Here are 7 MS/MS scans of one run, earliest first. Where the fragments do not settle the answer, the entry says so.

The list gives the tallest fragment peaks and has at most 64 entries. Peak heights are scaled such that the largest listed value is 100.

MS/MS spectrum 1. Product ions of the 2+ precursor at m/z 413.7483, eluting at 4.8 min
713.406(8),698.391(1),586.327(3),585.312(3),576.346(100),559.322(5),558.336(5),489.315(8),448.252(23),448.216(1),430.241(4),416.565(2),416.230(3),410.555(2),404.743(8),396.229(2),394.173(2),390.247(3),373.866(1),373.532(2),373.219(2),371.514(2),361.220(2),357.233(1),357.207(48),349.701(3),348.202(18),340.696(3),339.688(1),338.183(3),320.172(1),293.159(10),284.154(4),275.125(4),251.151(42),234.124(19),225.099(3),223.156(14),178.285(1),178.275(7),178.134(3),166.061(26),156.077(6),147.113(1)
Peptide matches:
#1 IHSVSRK (confidence 80%)
#2 anything else (confidence 20%)
Precursor neutral mass: 825.482 Da
Fragment annotation:
| m/z | ion |
|---|---|
| 147.113 | y1 |
| 223.156 | a2 |
| 225.099 | HS internal |
| 251.151 | b2 |
| 320.172 | b3-18 |
| 338.183 | b3 |
| 340.696 | b6(2+) |
| 348.202 | y6-18(2+) |
| 357.207 | y6(2+) |
| 373.219 | y3-17 |
| 390.247 | y3 |
| 404.743 | precursor-18(2+) |
| 430.241 | SVSR internal |
| 489.315 | y4 |
| 558.336 | y5-18 |
| 559.322 | y5-17 |
| 576.346 | y5 |
| 713.406 | y6 |

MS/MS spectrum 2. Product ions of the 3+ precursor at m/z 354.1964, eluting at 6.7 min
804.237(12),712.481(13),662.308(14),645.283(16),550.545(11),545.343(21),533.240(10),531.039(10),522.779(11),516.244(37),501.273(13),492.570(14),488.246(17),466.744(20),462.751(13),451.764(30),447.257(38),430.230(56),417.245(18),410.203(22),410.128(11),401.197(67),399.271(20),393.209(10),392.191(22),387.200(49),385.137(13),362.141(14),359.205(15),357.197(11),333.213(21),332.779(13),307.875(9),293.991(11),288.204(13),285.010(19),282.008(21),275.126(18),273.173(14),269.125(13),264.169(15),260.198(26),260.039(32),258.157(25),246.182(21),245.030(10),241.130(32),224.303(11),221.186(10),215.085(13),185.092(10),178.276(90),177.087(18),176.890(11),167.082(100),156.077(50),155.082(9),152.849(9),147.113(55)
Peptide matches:
#1 TREEERLK (confidence 90%)
Modified residues: none | Precursor neutral mass: 1059.567 Da
Fragment annotation:
| m/z | ion |
|---|---|
| 147.113 | y1 |
| 241.130 | b2-17 |
| 258.157 | b2 |
| 260.198 | y2 |
| 264.169 | y4-18(2+) |
| 273.173 | y4(2+) |
| 359.205 | a3 |
| 387.200 | b3 |
| 392.191 | b6-18(2+) |
| 393.209 | y6-18(2+) |
| 399.271 | y3-17 |
| 401.197 | b6(2+) |
| 488.246 | a4 |
| 516.244 | b4 |
| 545.343 | y4 |
| 645.283 | b5 |

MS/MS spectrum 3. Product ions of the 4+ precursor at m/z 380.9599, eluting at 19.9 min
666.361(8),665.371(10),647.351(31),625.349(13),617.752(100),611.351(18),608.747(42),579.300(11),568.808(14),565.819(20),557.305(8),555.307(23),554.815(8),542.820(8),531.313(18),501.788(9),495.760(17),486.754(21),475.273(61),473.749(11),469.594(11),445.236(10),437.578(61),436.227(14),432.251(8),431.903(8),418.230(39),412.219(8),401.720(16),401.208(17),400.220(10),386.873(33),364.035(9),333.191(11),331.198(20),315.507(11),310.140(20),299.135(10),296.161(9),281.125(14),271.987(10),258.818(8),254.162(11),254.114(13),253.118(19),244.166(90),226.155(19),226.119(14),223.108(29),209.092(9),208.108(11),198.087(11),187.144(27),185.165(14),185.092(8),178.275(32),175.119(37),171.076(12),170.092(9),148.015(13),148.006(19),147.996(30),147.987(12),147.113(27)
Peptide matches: unknown
Precursor neutral mass: 1519.810 Da

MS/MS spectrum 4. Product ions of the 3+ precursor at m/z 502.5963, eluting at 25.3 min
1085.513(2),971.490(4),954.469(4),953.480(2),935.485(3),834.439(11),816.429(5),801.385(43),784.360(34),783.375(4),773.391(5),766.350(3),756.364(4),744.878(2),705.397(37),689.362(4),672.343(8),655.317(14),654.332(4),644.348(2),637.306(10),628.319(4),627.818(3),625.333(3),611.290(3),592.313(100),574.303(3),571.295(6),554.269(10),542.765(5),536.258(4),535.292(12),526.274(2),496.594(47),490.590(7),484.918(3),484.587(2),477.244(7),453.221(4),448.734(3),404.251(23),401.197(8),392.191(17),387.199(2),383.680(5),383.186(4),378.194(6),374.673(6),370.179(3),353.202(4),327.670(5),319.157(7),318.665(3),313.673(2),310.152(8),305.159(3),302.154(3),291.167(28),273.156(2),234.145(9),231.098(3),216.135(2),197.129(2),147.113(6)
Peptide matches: no peptide assigned
Precursor neutral mass: 1504.767 Da

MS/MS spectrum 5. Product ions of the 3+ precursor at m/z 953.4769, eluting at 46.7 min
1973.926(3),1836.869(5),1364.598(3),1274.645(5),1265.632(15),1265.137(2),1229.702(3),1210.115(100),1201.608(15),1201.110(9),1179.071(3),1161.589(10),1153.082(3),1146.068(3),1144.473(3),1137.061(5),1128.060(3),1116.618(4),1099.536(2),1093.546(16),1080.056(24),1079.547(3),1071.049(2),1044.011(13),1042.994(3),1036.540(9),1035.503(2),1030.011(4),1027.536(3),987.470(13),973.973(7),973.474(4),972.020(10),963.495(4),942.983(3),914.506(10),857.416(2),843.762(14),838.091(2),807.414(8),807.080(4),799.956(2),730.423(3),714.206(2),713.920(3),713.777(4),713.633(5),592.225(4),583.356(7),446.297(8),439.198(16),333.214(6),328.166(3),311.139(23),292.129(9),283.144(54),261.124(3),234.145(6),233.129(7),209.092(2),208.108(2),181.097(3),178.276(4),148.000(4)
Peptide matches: unknown
Precursor neutral mass: 2857.409 Da

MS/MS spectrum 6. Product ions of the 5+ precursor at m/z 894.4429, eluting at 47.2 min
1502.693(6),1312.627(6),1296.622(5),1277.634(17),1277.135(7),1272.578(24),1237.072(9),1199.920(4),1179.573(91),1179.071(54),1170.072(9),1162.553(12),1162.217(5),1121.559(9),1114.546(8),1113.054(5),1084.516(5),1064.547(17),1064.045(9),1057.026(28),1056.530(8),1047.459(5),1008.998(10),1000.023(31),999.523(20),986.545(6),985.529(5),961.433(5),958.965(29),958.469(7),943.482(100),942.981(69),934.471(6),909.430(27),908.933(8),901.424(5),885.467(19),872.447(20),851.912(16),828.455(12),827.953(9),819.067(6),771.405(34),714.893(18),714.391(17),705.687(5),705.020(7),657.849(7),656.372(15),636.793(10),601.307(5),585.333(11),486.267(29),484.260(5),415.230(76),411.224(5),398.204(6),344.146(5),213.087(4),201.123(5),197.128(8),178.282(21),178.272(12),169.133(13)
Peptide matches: unassigned
Precursor neutral mass: 4467.178 Da

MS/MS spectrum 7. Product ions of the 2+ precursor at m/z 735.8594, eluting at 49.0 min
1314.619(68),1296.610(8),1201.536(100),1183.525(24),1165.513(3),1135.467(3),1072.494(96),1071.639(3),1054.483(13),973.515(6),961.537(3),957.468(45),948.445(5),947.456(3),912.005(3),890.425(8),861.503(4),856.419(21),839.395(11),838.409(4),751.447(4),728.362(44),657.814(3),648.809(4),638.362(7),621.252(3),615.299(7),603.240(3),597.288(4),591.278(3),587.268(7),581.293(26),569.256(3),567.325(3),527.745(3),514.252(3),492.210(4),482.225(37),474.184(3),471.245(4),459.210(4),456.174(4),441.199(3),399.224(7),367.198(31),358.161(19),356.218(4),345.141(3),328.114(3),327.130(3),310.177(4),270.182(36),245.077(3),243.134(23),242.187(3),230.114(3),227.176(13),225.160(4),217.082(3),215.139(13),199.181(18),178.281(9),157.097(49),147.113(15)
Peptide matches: unassigned
Precursor neutral mass: 1469.704 Da

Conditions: The study covers Homo sapiens and Mus musculus. enzyme=trypsin. Fragmentation: HCD; instrument: Orbitrap Fusion Lumos.